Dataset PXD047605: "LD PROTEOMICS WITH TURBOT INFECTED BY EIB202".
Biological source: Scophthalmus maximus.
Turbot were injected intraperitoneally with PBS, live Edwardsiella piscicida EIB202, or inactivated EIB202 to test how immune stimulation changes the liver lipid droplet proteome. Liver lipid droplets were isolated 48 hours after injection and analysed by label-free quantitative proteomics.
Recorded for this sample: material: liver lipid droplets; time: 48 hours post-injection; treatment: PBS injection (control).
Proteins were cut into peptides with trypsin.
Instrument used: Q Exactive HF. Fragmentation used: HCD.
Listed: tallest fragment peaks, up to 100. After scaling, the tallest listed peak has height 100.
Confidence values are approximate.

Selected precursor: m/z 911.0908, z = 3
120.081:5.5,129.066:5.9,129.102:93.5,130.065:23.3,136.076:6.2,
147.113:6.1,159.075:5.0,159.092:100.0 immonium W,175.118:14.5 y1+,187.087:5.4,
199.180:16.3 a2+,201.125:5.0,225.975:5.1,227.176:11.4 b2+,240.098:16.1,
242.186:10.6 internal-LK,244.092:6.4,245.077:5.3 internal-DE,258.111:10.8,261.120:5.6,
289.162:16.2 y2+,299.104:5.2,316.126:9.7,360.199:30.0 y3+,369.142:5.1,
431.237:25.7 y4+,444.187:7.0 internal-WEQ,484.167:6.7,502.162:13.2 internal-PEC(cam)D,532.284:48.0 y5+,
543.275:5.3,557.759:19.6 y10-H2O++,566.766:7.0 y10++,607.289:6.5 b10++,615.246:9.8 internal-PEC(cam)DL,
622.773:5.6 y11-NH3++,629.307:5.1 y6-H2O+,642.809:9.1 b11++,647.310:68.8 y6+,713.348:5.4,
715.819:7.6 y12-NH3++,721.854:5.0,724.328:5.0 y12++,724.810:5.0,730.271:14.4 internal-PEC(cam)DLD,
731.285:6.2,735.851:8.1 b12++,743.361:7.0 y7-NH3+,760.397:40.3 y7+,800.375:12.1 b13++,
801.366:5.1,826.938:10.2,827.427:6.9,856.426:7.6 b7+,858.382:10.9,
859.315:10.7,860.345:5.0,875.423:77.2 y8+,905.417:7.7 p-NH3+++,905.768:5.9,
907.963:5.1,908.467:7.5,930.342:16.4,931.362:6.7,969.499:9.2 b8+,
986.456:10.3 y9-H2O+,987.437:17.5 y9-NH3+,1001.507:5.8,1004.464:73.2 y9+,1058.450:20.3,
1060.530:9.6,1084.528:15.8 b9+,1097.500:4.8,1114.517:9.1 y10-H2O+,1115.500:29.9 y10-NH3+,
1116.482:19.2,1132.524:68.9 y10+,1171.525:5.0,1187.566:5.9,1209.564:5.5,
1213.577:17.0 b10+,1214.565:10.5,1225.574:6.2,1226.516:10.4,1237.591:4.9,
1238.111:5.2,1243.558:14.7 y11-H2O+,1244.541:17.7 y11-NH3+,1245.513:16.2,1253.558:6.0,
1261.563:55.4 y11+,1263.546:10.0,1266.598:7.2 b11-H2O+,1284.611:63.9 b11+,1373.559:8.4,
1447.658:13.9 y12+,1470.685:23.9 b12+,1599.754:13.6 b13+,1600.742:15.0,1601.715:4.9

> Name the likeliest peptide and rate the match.
* LLKPEC(cam)DLDEAWEQEDLDTAANR: 99%

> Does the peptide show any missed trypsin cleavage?
Count: 0.